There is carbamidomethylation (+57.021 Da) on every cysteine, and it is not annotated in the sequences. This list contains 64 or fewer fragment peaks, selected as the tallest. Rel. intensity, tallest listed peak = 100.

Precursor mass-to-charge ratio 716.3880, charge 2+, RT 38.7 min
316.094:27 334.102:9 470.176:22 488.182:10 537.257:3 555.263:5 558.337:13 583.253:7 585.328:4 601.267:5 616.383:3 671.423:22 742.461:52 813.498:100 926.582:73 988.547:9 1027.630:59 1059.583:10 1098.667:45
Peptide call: EGM[Oxidation]ATLAALNVLGR
ID confidence: secure
Modifications: oxidation on M3 | Chemical formula: C60H106N18O20S | Calculated mass: 1430.7551 Da | Matched intensity: 85% | Bond coverage: 7 of 13 | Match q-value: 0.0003 | Precursor neutral mass: 1430.761 Da
Ion assignments: b3-H2O at 316.094, b5-H2O at 488.182, y5 at 558.337, b6-H2O at 601.267, y6 at 671.423, y7 at 742.461, y8 at 813.498, y9 at 926.582, y10 at 1027.630, y11 at 1098.667

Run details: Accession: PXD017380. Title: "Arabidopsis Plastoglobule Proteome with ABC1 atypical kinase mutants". Sample: Arabidopsis thaliana. Proteolytic enzyme: trypsin. MS instrument: Q Exactive.